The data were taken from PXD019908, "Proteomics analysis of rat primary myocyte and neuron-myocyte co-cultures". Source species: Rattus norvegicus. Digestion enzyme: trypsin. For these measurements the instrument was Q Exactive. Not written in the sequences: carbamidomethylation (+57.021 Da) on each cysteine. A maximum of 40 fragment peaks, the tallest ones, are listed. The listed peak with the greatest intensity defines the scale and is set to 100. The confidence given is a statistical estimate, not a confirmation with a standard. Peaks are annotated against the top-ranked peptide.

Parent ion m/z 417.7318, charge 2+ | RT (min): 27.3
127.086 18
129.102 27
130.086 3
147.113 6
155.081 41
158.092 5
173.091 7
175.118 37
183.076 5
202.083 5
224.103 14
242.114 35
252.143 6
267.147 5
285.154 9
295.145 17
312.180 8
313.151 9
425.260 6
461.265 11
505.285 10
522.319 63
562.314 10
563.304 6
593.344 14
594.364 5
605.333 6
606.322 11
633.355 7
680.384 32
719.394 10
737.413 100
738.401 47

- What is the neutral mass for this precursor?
  833.449 Da, from (m/z − 1.00728) × 2.

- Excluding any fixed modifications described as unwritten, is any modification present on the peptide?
  The answer is no.

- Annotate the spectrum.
    175.12 y1
  312.18 y2
  425.26 y3
  522.32 y4
  593.34 y5
  680.38 y6
  737.41 y7
  155.08 b2
  242.11 b3
  313.15 b4
  158.09 y1-NH3
  719.39 y7-H2O
  224.10 b3-H2O
  295.15 b4-H2O
  505.29 b6-H2O
  127.09 a2
  285.15 a4

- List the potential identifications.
  PGSAPLHR [0.99]

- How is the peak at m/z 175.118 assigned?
  Peak at m/z 175.118, assigned y1: the last residue (R), charge 1+.

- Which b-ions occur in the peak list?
  b2, b3 and b4.

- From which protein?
  Heparan sulfate proteoglycan 2 (Hspg2, F1LTJ5), residues 1035 to 1042.

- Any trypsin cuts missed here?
  None were missed.